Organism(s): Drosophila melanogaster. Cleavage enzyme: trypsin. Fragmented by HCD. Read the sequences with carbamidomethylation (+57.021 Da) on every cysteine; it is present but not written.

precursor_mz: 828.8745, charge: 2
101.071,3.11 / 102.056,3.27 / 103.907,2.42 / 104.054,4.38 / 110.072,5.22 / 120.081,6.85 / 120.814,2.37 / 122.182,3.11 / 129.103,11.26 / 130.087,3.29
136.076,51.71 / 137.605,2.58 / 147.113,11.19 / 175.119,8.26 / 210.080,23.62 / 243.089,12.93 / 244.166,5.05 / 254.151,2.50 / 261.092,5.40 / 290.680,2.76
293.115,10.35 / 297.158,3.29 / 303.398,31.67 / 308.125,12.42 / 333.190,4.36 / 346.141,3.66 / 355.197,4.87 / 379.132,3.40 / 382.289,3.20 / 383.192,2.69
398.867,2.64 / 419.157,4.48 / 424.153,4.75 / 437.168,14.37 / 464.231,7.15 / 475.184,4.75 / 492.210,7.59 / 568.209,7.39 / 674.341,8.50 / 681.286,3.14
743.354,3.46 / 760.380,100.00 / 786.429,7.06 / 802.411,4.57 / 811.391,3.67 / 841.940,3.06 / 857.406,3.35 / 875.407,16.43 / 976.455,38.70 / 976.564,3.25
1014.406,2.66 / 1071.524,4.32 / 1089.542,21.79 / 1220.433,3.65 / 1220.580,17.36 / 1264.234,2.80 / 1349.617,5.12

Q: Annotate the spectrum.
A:
imm. Q	101.071
imm. E	102.056
imm. M	104.054
imm. Y	136.076
y(1)	175.119
internal EM	261.092
internal YE	293.115
internal PAQ	297.158
b(3)	308.125
y(3)	333.190
b(4)-H2O	419.157
internal YEM	424.153
b(4)	437.168
y(4)	464.231
b(5)	568.209
y(7)-NH3	743.354
y(7)	760.380
y(8)	875.407
y(9)	976.455
y(10)-H2O	1071.524
y(10)	1089.542
y(11)	1220.580
y(12)	1349.617

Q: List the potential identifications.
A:
#1 SGYEMLTDPAQMGTR - near certain, 99%